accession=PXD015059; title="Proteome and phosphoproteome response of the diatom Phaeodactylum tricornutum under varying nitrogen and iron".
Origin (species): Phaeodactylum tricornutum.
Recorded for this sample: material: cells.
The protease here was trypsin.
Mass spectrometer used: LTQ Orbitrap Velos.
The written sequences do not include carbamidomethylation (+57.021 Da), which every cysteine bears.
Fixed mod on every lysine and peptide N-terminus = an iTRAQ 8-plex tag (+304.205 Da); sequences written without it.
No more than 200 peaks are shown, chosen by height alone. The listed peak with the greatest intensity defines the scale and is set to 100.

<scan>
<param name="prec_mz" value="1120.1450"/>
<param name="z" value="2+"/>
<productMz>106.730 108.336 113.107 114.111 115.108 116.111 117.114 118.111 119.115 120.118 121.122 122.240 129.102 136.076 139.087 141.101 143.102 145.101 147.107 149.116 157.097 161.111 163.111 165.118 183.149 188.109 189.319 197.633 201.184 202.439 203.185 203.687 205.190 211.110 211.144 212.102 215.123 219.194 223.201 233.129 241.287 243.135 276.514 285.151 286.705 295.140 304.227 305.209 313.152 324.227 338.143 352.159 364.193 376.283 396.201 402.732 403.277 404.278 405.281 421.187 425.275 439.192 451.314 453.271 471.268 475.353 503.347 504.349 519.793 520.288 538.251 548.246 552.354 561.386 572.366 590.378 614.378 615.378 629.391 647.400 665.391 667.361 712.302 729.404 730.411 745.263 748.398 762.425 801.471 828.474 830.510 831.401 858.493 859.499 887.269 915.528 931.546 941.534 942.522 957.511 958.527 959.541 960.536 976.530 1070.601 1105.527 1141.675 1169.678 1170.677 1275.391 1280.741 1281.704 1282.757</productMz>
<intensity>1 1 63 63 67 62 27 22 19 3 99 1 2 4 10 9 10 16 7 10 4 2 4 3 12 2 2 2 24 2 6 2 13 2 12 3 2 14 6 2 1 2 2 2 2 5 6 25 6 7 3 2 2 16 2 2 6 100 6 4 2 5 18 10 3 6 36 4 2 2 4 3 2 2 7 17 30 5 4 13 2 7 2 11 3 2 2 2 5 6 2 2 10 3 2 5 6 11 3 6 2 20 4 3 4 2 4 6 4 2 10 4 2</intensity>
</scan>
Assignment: VVSGPGGTPIIEVDYK
Confidence: 99%
Mods: only the fixed ones
Molecular formula: C88[13C]14H167N23[15N]2O30
Explained intensity: 77%
Bond coverage: 13 of 15
Protein match: Protein heat shock protein Hsp70 (HSP70A, B7FQ84)
Residues: 95-110
Protein's organism: Phaeodactylum tricornutum
Neutral mass: 2238.275 Da
Explained peaks: [(113.107, "reporter ion"), (114.111, "reporter ion"), (115.108, "reporter ion"), (116.111, "reporter ion"), (117.114, "reporter ion"), (118.111, "reporter ion"), (119.115, "reporter ion"), (120.118, "reporter ion"), (121.122, "reporter ion"), (136.076, "immonium Y"), (183.149, "PI-CO internal"), (211.144, "PI internal"), (212.102, "GPG internal"), (305.209, "tag ion"), (324.227, "PII internal"), (376.283, "a1"), (404.278, "b1"), (405.281, "b1 13C"), (425.275, "TPII internal"), (451.314, "y1"), (453.271, "PIIE internal"), (475.353, "a2"), (503.347, "b2"), (504.349, "b2 13C"), (572.366, "b3-H2O"), (590.378, "b3"), (614.378, "y2"), (615.378, "y2 13C"), (629.391, "b4-H2O"), (647.400, "b4"), (667.361, "PIIEVD internal"), (729.404, "y3"), (730.411, "y3 13C"), (801.471, "b6"), (828.474, "y4"), (858.493, "b7"), (859.499, "b7 13C"), (931.546, "a8"), (941.534, "b8-H2O"), (957.511, "y5"), (959.541, "b8"), (960.536, "b8 13C"), (1070.601, "y6"), (1141.675, "a10"), (1169.678, "b10"), (1170.677, "b10 13C"), (1280.741, "y8"), (1282.757, "b11")]